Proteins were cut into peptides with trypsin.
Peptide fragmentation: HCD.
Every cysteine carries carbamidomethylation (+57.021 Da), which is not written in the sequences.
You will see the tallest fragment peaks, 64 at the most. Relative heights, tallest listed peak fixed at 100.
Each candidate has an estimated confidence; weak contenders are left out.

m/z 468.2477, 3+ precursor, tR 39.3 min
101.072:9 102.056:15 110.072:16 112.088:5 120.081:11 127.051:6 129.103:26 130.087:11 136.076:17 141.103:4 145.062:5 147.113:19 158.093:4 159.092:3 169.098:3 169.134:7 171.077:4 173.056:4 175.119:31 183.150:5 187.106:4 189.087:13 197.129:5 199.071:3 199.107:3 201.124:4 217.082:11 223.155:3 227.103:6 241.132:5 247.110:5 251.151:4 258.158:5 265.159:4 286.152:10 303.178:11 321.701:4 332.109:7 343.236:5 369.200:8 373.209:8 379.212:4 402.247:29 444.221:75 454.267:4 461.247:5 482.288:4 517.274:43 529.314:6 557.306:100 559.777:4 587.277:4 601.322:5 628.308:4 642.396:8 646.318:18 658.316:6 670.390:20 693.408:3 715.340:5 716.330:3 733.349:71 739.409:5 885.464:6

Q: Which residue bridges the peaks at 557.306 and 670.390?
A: The match is leucine or isoleucine (L/I): gap 113.084, residue mass 113.084.

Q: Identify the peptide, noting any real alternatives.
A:
#1 TRADLISEDVQR 99%

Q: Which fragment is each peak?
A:
immonium Q: 101.072
immonium E: 102.056
immonium R-NH3: 112.088
y1-NH3: 158.093
y1: 175.119
internal-SE-CO: 189.087
internal-SE-H2O: 199.071
internal-IS: 201.124
internal-SE: 217.082
b2-NH3: 241.132
b2: 258.158
y2-NH3: 286.152
y2: 303.178
internal-SED: 332.109
b7++: 379.212
y3: 402.247
b4: 444.221
y4: 517.274
a5: 529.314
b5: 557.306
y5-H2O: 628.308
a6: 642.396
y5: 646.318
b6: 670.390
y6-H2O: 715.340
y6: 733.349
b7-H2O: 739.409

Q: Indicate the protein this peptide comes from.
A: Rho guanine nucleotide exchange factor 1 (ARHGEF1, Q92888), residues 125 to 136.

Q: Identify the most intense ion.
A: Ion b5 is the peak at m/z 557.306: the first 5 residues (TRADL), charge 1+.

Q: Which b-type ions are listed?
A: b2, b4, b5, b6 and b7.

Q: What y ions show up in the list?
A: y1, y2, y3, y4, y5 and y6.